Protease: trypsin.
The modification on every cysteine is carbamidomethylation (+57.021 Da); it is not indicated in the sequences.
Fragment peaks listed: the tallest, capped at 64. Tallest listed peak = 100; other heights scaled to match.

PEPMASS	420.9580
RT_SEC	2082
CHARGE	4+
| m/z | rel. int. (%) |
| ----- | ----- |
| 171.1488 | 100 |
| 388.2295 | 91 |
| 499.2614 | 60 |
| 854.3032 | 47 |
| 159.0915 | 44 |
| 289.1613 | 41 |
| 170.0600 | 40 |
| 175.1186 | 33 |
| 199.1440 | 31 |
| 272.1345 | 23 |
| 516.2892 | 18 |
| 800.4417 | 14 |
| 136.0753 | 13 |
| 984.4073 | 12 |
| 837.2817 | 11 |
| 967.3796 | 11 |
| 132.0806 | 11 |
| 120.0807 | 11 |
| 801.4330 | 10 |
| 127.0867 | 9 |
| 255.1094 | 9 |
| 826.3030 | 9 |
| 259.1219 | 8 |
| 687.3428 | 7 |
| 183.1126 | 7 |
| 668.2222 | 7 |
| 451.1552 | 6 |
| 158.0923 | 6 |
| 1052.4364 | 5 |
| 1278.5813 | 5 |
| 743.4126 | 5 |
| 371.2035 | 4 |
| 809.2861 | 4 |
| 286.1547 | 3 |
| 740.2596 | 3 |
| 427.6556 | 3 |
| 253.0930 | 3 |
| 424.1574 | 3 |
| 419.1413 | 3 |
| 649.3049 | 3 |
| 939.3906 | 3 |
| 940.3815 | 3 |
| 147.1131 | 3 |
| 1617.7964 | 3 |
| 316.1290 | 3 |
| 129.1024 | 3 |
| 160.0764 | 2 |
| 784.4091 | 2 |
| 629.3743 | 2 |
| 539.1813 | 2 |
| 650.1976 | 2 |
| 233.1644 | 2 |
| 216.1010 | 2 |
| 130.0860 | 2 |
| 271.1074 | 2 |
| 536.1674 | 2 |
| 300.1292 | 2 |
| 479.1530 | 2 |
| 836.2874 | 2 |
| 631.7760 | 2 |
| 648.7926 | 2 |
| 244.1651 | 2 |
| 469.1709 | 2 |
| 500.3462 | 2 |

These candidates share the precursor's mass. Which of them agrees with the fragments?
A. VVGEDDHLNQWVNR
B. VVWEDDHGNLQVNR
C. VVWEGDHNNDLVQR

B: VVWEDDHGNLQVNR. Compare the matched b and y ions: 4 for A, 10 for B and 3 for C.

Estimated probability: 99%
Ions assigned: {"y1": 175.1186, "y2": 289.1613, "y3": 388.2295, "y4": 516.2892, "y5": 629.3743, "y6": 743.4126, "y7": 800.4417, "y11++": 648.7926, "b2": 199.1440, "b9": 1052.4364, "y1-NH3": 158.0923, "y2-NH3": 272.1345, "y3-NH3": 371.2035, "y4-NH3": 499.2614, "y11-H2O": 1278.5813, "a2": 171.1488, "internal DH": 253.0930, "internal VW": 286.1547, "internal WE": 316.1290, "internal DHGN": 424.1574, "imm(W)": 159.0915}